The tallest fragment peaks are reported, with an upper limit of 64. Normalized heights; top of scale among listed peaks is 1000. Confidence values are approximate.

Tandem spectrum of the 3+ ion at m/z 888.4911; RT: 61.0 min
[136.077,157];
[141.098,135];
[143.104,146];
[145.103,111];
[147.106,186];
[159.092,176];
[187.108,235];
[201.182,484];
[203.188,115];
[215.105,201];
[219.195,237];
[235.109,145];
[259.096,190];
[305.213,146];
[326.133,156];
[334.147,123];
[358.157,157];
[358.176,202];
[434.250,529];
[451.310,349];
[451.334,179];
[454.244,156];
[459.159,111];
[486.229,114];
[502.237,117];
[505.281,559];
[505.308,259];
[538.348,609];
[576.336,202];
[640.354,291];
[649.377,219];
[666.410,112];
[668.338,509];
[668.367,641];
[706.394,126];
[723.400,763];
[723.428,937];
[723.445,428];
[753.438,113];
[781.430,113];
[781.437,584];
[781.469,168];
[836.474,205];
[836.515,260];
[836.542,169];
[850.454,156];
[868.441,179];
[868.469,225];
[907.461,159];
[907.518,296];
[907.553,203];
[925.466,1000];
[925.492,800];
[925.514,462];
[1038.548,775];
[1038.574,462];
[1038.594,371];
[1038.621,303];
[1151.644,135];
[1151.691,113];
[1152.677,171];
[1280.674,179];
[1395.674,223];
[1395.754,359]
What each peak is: 451.31: y(1) +K(+304.21) | 538.35: y(2) +S | 666.41: y(3) +Q | 723.43: y(4) +G | 836.52: y(5) +L | 907.55: y(6) +A | 434.25: b(1) +(+304.21)-E | 668.37: b(3) +AY | 781.44: b(4) +L | 868.47: b(5) +S | 925.49: b(6) +G | 1038.57: b(7) +L | 1151.64: b(8) +L | 1395.75: b(10) +ED | 649.38: y(3)-NH3 | 706.39: y(4)-NH3 | 850.45: b(5)-H2O | 640.35: a(3) | 753.44: a(4) | 358.16: internal LED | 136.08: imm Y | 305.21: whole tag
Assignment: (+304.21)-EAYLSGLLEDVDFALGQSK(+304.21), 0.99
Mods: an iTRAQ 8-plex tag on the N-terminus and an iTRAQ 8-plex tag on K19
Formula: C106[13C]14H191N27[15N]2O38
Theoretical neutral mass: 2662.4315 Da
Precursor mass error: +7.5 ppm
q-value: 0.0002
Residues whose order the peaks leave open: A2-Y3, E9-D10, V11-F13

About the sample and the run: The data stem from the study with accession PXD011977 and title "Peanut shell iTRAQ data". Material from Arachis hypogaea was analysed. The sample: run type: fraction series; material: shell; extract: high-pH reversed-phase peptide fraction; itraq channels: mixed treatment conditions. Protease for the digest: trypsin. Data acquired on TripleTOF 5600.